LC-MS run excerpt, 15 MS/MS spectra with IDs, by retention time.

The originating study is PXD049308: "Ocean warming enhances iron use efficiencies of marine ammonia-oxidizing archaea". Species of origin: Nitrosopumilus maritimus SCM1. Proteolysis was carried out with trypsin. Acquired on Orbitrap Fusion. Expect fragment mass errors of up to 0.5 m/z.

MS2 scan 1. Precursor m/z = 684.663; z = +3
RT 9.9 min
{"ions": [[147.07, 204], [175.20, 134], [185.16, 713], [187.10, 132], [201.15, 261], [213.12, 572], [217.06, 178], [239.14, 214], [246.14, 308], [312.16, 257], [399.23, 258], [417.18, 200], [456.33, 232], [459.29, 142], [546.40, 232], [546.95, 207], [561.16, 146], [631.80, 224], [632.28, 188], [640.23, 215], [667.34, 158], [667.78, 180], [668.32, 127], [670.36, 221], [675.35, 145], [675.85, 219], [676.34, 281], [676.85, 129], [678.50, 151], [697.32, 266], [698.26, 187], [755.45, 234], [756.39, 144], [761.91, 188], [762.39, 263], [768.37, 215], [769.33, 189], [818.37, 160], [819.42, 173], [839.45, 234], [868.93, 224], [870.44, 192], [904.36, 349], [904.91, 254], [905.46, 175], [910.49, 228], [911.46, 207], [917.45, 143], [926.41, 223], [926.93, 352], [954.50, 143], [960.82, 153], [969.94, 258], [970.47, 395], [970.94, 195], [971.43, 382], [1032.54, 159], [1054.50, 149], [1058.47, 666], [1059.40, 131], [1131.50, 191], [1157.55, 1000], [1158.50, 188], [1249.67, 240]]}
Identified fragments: y(1) = 147.07, y(2) = 246.14, y(6) = 670.36, y(8) = 904.36, y(9) = 1032.54, y(11)²⁺ = 631.80, y(12)²⁺ = 697.32, y(13)²⁺ = 761.91, y(14)²⁺ = 818.37, y(15)²⁺ = 868.93, y(16)²⁺ = 926.93, y(17)²⁺ = 969.94, b(2) = 201.15, b(4) = 417.18, b(4)-H2O = 399.23, y(4)-NH3 or y(12)-H2O³⁺ = 459.29
Match: LSDTIEMTEKPHHGDDVK
Probability correct: 99%
Chemical formula: C86H138N24O32S | Organism: Nitrosopumilus maritimus | Observed mass: 2050.967 Da

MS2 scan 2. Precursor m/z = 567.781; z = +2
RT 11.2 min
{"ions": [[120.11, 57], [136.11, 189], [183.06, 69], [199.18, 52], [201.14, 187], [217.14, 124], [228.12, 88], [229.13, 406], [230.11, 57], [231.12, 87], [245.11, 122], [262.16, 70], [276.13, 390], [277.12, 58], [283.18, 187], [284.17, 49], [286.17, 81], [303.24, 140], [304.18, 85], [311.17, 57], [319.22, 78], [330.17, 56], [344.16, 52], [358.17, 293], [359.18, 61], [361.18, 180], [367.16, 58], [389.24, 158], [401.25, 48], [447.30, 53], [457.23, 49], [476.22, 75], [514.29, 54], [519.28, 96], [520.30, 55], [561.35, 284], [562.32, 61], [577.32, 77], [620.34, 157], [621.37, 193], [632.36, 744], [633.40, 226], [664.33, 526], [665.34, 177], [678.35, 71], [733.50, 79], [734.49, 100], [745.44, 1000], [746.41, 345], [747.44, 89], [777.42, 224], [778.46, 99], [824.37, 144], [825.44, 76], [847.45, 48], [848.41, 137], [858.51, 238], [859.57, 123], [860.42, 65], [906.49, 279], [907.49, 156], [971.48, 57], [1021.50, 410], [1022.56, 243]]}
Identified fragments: y(2) = 262.16, y(3) = 361.18, y(4) = 476.22, y(5) = 577.32, y(6) = 664.33, y(7) = 777.42, y(7)²⁺ = 389.24, y(8) = 906.49, y(9) = 1021.50, b(2) = 229.13, b(3) = 358.17, y(2)-NH3 = 245.11, y(3)-NH3 = 344.16, b(9)-NH3 = 971.48, a(2) = 201.14, a(3) = 330.17, b(3) isotope = 359.18, y(6) isotope = 665.34, y(7) isotope = 778.46, y(8) isotope = 907.49, y(9) isotope = 1022.56
Match: IDEISTDVDK
Probability correct: 99%
Chemical formula: C47H79N11O21 | Organism: Nitrosopumilus maritimus | Observed mass: 1133.547 Da

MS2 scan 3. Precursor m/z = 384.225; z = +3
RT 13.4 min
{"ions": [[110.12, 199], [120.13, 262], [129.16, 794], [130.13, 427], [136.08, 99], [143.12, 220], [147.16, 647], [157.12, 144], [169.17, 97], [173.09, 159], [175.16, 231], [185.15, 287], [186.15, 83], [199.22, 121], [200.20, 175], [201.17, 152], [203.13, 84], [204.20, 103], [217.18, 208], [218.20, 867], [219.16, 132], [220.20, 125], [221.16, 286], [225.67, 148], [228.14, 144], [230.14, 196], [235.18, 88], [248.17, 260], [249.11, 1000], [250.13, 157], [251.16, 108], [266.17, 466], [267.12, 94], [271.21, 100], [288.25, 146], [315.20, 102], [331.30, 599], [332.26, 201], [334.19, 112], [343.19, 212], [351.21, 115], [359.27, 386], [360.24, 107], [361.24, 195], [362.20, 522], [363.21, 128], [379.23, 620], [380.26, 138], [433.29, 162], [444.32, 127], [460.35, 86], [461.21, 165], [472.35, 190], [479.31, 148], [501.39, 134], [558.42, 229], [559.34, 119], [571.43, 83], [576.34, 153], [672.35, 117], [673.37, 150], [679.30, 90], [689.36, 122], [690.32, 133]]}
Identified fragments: y(1) = 147.16, y(2) = 218.20, y(3) = 331.30, y(4) = 444.32, y(5) = 501.39, y(6) = 558.42, y(7) = 673.37, b(2) = 266.17, b(3) = 379.23, y(1)-H2O = 129.16, y(2)-H2O = 200.20, b(2)-H2O = 248.17, b(2)-NH3 = 249.11, b(3)-H2O = 361.24, b(3)-NH3 = 362.20, b(4)-H2O = 460.35, H immonium = 110.12, b(3)-NH3 isotope = 363.21, b(3) isotope = 380.26
Match: QHLVDGGLIAK
Probability correct: 99%
Chemical formula: C51H87N15O15 | Organism: Nitrosopumilus maritimus | Observed mass: 1149.653 Da

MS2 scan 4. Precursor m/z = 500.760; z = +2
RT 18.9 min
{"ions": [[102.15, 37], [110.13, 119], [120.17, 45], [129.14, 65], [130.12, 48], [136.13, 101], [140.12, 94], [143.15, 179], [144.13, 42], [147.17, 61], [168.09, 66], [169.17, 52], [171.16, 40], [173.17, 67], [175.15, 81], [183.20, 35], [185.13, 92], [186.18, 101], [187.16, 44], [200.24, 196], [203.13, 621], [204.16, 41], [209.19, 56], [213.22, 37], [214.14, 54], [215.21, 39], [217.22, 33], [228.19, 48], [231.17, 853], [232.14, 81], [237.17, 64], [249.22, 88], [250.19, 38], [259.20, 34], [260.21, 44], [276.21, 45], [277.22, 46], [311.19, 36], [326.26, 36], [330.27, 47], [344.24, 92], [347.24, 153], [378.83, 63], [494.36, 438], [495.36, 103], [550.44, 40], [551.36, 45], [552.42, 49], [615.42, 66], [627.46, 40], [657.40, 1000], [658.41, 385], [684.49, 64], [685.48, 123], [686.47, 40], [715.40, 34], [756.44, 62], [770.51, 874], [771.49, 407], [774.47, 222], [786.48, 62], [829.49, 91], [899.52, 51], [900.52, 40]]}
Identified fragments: y(1) = 175.15, y(2) = 276.21, y(3) = 347.24, y(4) = 494.36, y(5) = 657.40, y(6) = 770.51, y(7) = 899.52, b(2) = 231.17, b(3) = 344.24, y(2)-NH3 = 259.20, y(3)-NH3 = 330.27, b(2)-H2O = 213.22, b(3)-H2O = 326.26, a(2) = 203.13, F immonium = 120.17, Y immonium = 136.13, y(4) isotope = 495.36, y(5) isotope = 658.41, y(6) isotope = 771.49
Match: TEIYFATR
Probability correct: 99%
Chemical formula: C46H69N11O14 | Organism: Nitrosopumilus maritimus | Observed mass: 999.505 Da

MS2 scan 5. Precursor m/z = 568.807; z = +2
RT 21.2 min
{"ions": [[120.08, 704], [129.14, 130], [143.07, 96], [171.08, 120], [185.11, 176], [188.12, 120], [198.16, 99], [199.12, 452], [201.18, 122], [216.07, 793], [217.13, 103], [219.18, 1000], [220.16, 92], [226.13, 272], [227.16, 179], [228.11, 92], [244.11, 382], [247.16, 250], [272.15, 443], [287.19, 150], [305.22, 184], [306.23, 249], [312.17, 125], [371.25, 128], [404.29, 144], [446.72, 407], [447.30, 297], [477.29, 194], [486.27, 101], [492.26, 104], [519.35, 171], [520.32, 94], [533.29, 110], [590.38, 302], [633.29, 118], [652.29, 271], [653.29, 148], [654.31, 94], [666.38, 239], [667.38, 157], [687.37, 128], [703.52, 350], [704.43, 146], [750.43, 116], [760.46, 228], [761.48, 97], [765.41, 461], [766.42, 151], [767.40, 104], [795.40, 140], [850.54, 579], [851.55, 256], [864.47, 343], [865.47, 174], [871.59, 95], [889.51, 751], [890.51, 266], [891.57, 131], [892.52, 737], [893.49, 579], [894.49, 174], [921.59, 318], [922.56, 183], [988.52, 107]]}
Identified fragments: y(4) = 477.29, y(5) = 590.38, y(6) = 703.52, y(7) = 850.54, y(8) = 921.59, b(2) = 216.07, b(3) = 287.19, b(2)-H2O = 198.16, b(2)-NH3 = 199.12, a(2) = 188.12, a(5) = 519.35, F immonium = 120.08, y(6) isotope = 704.43, y(7) isotope = 851.55, y(8) isotope = 922.56
Match: NTAFLINTSR
Probability correct: 99%
Chemical formula: C49H81N15O16 | Organism: Nitrosopumilus maritimus | Observed mass: 1135.599 Da

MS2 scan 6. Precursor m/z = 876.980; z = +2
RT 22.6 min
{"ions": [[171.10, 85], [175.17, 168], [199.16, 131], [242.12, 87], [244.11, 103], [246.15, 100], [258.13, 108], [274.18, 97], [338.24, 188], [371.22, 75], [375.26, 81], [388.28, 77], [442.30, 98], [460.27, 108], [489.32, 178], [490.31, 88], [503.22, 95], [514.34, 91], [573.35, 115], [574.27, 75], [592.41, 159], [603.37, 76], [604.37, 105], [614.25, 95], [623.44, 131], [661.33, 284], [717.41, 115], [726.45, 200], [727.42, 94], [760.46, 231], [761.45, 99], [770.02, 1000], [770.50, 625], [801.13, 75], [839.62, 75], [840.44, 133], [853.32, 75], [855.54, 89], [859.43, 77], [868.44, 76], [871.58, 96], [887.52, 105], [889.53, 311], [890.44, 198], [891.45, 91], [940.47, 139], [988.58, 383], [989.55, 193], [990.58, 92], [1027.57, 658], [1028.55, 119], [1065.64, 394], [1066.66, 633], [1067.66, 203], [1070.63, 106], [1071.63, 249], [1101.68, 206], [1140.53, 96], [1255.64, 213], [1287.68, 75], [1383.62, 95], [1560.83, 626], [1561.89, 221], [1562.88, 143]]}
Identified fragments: y(1) = 175.17, y(3) = 375.26, y(5) = 603.37, y(9) = 1027.57, y(9)²⁺ = 514.34, y(10)²⁺ = 592.41, y(13)²⁺ = 770.02, b(6) = 726.45, y(2)-H2O = 258.13, b(14)-H2O = 1560.83, b(6) isotope = 727.42, y(9) isotope = 1028.55, b(14)-H2O isotope = 1561.89
Match: VDLIERPPTEEVVTR
Probability correct: 99%
Chemical formula: C76H129N21O26 | Organism: Nitrosopumilus maritimus | Observed mass: 1751.945 Da

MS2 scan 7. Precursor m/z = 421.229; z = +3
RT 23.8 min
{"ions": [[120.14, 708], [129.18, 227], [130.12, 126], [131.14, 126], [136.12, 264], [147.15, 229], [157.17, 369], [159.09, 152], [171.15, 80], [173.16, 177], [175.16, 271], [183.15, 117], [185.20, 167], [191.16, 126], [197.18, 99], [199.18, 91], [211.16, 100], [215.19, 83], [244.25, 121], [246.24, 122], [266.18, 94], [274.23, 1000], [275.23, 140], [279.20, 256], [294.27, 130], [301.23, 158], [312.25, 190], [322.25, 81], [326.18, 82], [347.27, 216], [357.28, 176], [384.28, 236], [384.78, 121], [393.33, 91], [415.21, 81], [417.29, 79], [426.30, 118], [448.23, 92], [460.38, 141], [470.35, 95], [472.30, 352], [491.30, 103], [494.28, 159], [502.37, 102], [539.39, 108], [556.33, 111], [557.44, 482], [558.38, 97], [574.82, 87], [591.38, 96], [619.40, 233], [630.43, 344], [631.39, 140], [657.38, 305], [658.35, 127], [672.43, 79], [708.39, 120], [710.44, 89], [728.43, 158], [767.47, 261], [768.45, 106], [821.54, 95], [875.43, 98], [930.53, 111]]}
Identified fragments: y(1) = 175.16, y(2) = 274.23, y(4) = 502.37, y(5) = 630.43, y(6) = 767.47, y(6)²⁺ = 384.28, y(7) = 930.53, y(8)²⁺ = 539.39, y(9)²⁺ = 574.82, b(2) = 185.20, a(2) or y(1)-H2O = 157.17, F immonium = 120.14, Y immonium = 136.12, y(5) isotope = 631.39, y(6) isotope = 768.45
Match: IAFYHQLDVR
Probability correct: 99%
Chemical formula: C59H88N16O15 | Organism: Nitrosopumilus maritimus | Observed mass: 1260.665 Da

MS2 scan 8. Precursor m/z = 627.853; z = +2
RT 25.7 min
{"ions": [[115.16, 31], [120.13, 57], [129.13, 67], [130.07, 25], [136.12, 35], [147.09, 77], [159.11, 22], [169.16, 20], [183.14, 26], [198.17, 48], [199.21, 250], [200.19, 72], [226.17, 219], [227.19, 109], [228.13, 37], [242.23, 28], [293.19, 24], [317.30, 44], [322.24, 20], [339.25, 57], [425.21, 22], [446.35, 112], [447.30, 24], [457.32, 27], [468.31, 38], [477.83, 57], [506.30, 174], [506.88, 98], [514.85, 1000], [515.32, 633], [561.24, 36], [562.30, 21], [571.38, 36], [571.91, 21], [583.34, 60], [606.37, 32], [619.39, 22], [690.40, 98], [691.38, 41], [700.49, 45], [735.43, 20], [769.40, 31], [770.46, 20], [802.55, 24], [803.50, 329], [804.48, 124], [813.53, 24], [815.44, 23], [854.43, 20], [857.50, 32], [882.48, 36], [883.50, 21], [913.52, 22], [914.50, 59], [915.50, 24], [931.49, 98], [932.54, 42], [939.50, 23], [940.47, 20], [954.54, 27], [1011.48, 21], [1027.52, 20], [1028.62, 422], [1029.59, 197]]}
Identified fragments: y(1) = 147.09, y(3) = 317.30, y(4) = 446.35, y(6) = 690.40, y(7) = 803.50, y(8) = 931.49, y(9) = 1028.62, y(9)²⁺ = 514.85, y(10)²⁺ = 571.38, b(2) = 227.19, y(1)-H2O = 129.13, y(2)-H2O = 242.23, y(8)-H2O = 913.52, y(8)-NH3 = 914.50, y(9)-NH3 = 1011.48, a(2) = 199.21, y(4) isotope = 447.30, y(6) isotope = 691.38, y(7) isotope = 804.48, y(8)-NH3 isotope = 915.50, y(8) isotope = 932.54, y(9) isotope = 1029.59
Match: LLPQLEDEGIK
Probability correct: 99%
Chemical formula: C56H95N13O19 | Organism: Nitrosopumilus maritimus | Observed mass: 1253.691 Da

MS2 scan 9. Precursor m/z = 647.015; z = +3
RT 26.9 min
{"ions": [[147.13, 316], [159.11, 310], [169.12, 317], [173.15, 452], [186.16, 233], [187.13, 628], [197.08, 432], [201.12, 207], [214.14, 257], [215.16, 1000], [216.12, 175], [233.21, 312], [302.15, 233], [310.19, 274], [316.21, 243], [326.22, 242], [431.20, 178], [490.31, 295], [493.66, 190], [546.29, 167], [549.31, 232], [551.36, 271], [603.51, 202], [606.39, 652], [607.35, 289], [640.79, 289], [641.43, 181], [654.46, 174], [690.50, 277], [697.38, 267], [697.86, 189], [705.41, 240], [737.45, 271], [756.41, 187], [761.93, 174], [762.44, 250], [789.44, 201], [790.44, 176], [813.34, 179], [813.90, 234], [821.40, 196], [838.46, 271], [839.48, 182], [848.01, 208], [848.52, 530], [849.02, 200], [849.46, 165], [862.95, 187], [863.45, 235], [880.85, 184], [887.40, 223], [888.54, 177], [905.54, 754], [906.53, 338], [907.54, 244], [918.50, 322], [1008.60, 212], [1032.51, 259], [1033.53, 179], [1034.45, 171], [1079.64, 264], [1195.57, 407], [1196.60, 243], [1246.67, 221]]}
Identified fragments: y(4) = 490.31, y(5) = 603.51, y(6) = 690.50, y(8) = 848.52, y(9) = 905.54, y(11)²⁺ = 551.36, b(9) = 838.46, b(12)²⁺ = 546.29, y(13)-H2O²⁺ = 606.39, b(9) isotope = 839.48, y(9) isotope = 906.53
Match: INQSPLGAGPVGGTSISIDR
Probability correct: 90%
Chemical formula: C82H139N25O29 | Organism: Nitrosopumilus maritimus | Observed mass: 1938.023 Da

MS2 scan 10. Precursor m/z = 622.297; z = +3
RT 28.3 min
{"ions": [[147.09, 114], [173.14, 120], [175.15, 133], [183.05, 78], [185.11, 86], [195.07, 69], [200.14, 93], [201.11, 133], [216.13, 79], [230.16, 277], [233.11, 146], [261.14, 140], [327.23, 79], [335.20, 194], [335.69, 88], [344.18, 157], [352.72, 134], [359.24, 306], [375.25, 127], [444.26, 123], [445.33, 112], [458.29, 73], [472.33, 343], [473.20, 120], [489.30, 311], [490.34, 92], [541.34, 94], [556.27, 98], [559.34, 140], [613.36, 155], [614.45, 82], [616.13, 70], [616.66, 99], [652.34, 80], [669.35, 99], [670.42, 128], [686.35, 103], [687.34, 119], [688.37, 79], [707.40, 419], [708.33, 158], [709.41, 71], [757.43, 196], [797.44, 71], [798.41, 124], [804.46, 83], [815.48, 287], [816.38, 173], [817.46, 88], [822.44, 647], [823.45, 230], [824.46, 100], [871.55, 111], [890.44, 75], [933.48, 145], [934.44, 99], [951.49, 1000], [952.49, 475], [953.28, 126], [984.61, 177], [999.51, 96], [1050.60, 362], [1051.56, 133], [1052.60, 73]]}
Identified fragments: y(1) = 175.15, y(3) = 375.25, y(4) = 489.30, y(6) = 707.40, y(7) = 822.44, y(8) = 951.49, y(9) = 1050.60, b(2) = 230.16, b(3) = 359.24, b(4) = 472.33, b(5) = 559.34, b(6) = 687.34, b(7) = 815.48, y(7)-H2O = 804.46, y(8)-H2O = 933.48, b(5)-H2O = 541.34, b(6)-H2O = 669.35, b(6)-NH3 = 670.42, b(7)-H2O = 797.44, b(7)-NH3 = 798.41, precursor-H2O³⁺ = 616.66, b(4) isotope = 473.20, y(4) isotope = 490.34, y(6) isotope = 708.33, b(7) isotope = 816.38, y(7) isotope = 823.45, y(8)-H2O isotope = 934.44, y(8) isotope = 952.49, y(9) isotope = 1051.56
Match: TQEISQQVEDSMNSIR
Probability correct: 99%
Chemical formula: C74H125N23O31S | Organism: Nitrosopumilus maritimus | Observed mass: 1863.869 Da

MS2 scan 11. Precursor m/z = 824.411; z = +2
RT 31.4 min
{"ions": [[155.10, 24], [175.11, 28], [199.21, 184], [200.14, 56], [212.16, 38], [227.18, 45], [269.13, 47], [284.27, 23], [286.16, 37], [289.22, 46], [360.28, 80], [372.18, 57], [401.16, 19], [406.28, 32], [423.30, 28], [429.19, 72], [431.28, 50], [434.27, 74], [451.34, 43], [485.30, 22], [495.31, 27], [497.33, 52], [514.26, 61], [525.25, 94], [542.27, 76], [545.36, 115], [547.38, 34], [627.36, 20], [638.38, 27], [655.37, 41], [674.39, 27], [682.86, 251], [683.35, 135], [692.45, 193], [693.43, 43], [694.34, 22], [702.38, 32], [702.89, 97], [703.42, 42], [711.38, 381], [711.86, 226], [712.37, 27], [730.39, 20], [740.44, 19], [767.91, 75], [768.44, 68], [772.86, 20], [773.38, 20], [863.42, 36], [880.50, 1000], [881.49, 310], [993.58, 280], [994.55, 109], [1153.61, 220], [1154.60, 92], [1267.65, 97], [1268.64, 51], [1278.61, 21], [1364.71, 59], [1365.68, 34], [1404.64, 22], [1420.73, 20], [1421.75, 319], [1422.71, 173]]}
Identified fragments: y(1) = 175.11, y(2) = 289.22, y(3) = 360.28, y(4) = 431.28, y(5) = 545.36, y(6) = 692.45, y(8) = 880.50, y(9) = 993.58, y(9)²⁺ = 497.33, y(10) = 1153.61, y(11) = 1267.65, y(12) = 1364.71, y(12)²⁺ = 682.86, y(13) = 1421.75, y(13)²⁺ = 711.38, y(14)²⁺ = 767.91, b(2) = 227.18, b(3) = 284.27, b(5) = 495.31, b(6) = 655.37, b(7) = 768.44, y(6)-H2O = 674.39, y(8)-NH3 = 863.42, y(13)-NH3 = 1404.64, b(6)-NH3 = 638.38, a(2) = 199.21, a(6) = 627.36, a(7) = 740.44, y(6) isotope = 693.43, y(8) isotope = 881.49, y(9) isotope = 994.55, y(10) isotope = 1154.60, y(11) isotope = 1268.64, y(12) isotope = 1365.68, y(13) isotope = 1422.71
Match: IIGPNC(+57.02)IGMFNAANR
Probability correct: 99%
Chemical formula: C70H114N22O20S2 | Organism: Nitrosopumilus maritimus | Observed mass: 1646.807 Da

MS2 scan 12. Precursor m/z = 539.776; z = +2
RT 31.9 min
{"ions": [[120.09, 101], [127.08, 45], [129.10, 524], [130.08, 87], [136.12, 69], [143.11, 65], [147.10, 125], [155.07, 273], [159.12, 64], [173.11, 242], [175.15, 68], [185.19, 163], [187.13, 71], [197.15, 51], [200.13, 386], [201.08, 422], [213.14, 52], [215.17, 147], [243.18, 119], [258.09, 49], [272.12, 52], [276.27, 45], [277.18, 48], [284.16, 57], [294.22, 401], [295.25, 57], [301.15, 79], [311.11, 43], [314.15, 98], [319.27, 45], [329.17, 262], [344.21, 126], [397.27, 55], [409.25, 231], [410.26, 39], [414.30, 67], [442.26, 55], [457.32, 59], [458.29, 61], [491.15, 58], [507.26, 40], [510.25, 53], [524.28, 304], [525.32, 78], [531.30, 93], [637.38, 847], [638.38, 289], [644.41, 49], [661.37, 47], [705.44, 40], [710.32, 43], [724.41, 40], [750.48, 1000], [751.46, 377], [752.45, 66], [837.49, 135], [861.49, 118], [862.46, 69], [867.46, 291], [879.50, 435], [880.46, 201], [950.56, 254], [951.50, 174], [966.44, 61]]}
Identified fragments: y(1) = 147.10, y(2) = 294.22, y(3) = 409.25, y(4) = 524.28, y(5) = 637.38, y(5)²⁺ = 319.27, y(6) = 750.48, y(7) = 879.50, y(8) = 950.56, b(2) = 129.10, b(3) = 200.13, b(4) = 329.17, b(5) = 442.26, y(2)-H2O = 276.27, y(2)-NH3 = 277.18, y(4)-NH3 = 507.26, y(7)-H2O = 861.49, b(4)-H2O = 311.11, a(4) = 301.15, a(5) = 414.30, F immonium = 120.09, y(3) isotope = 410.26, y(4) isotope = 525.32, y(5) isotope = 638.38, y(6) isotope = 751.46, y(7) isotope = 880.46, y(8) isotope = 951.50
Match: GAAEILDDFK
Probability correct: 99%
Chemical formula: C48H75N11O17 | Organism: Nitrosopumilus maritimus | Observed mass: 1077.537 Da

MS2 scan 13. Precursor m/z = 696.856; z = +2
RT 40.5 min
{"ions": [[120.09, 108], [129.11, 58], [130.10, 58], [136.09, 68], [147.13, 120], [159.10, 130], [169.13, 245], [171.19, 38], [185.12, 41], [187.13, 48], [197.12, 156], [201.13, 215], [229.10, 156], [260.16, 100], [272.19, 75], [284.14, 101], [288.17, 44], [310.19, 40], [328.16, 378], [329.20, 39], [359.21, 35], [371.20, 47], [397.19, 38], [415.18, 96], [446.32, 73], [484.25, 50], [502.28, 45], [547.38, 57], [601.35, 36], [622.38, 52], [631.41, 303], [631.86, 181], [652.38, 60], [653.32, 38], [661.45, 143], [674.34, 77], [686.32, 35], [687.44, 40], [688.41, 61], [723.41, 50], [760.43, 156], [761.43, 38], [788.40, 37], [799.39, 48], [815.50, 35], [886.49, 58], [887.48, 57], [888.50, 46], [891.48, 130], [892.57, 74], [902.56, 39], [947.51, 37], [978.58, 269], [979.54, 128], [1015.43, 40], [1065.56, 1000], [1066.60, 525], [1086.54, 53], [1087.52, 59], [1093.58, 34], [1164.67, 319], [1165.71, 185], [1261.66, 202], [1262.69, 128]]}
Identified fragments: y(1) = 147.13, y(2) = 260.16, y(3) = 446.32, y(4) = 547.38, y(5) = 661.45, y(6) = 760.43, y(7) = 891.48, y(8) = 978.58, y(9) = 1065.56, y(10) = 1164.67, y(11) = 1261.66, y(11)²⁺ = 631.41, b(2) = 229.10, b(3) = 328.16, b(4) = 415.18, b(5) = 502.28, b(9) = 947.51, y(1)-H2O = 129.11, b(3)-H2O = 310.19, b(4)-H2O = 397.19, b(5)-H2O = 484.25, a(2) = 201.13, W immonium = 159.10, y(6) isotope = 761.43, y(7) isotope = 892.57, y(8) isotope = 979.54, y(9) isotope = 1066.60, y(10) isotope = 1165.71, y(11) isotope = 1262.69
Match: MPVSSMVNTWLK
Probability correct: 99%
Chemical formula: C62H101N15O17S2 | Organism: Nitrosopumilus maritimus | Observed mass: 1391.697 Da

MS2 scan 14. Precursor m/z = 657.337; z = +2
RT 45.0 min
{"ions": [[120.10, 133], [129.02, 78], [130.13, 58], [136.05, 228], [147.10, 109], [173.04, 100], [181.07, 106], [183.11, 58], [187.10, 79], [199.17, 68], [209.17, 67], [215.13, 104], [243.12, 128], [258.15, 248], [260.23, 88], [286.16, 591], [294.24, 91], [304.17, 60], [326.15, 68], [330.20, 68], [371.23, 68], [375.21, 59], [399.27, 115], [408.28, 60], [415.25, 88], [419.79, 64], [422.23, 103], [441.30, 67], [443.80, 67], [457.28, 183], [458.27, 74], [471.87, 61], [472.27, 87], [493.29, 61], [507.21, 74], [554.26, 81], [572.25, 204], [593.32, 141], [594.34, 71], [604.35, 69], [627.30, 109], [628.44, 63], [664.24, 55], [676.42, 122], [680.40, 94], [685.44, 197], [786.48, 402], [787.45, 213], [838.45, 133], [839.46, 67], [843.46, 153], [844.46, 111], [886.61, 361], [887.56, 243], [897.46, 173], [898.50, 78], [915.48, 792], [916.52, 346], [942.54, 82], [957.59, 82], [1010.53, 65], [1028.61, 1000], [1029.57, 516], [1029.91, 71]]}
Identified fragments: y(1) = 147.10, y(2) = 294.24, y(3) = 457.28, y(4) = 572.25, y(5) = 685.44, y(6) = 786.48, y(7) = 915.48, y(8) = 1028.61, b(2) = 173.04, b(3) = 286.16, b(4) = 399.27, y(4)-H2O = 554.26, y(7)-H2O = 897.46, y(8)-H2O = 1010.53, a(3) = 258.15, a(4) = 371.23, F immonium = 120.10, Y immonium = 136.05, y(6) isotope = 787.45, y(7) isotope = 916.52, y(8) isotope = 1029.57
Match: DGIIETLDYFK
Probability correct: 99%
Chemical formula: C61H92N12O20 | Organism: Nitrosopumilus maritimus | Observed mass: 1312.659 Da

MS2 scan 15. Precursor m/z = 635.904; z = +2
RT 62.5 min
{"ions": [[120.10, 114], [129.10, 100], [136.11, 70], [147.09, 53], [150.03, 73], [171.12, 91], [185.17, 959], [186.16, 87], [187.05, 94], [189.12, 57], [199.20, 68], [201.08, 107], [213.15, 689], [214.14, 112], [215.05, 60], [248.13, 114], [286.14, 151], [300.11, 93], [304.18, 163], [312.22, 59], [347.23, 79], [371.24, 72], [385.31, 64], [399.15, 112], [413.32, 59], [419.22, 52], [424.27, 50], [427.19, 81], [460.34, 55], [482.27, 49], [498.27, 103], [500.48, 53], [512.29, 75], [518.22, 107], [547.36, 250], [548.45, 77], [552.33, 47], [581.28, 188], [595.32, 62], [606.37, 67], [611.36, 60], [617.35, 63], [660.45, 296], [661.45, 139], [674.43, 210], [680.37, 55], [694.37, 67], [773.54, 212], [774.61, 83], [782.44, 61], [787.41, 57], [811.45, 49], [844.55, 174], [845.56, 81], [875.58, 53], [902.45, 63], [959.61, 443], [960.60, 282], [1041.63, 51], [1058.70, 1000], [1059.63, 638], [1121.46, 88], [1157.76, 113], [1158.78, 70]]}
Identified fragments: y(1) = 147.09, y(2) = 248.13, y(3) = 347.23, y(4) = 460.34, y(5) = 547.36, y(6) = 660.45, y(7) = 773.54, y(8) = 844.55, y(9) = 959.61, y(10) = 1058.70, y(11) = 1157.76, b(2) = 213.15, b(3) = 312.22, b(4) = 427.19, b(5) = 498.27, b(6) = 611.36, b(8) = 811.45, y(1)-H2O = 129.10, y(10)-NH3 = 1041.63, a(2) = 185.17, y(5) isotope = 548.45, y(6) isotope = 661.45, y(7) isotope = 774.61, y(8) isotope = 845.56, y(9) isotope = 960.60, y(10) isotope = 1059.63, y(11) isotope = 1158.78
Match: IVVDAILSIVTK
Probability correct: 99%
Chemical formula: C59H107N13O17 | Organism: Nitrosopumilus maritimus | Observed mass: 1269.793 Da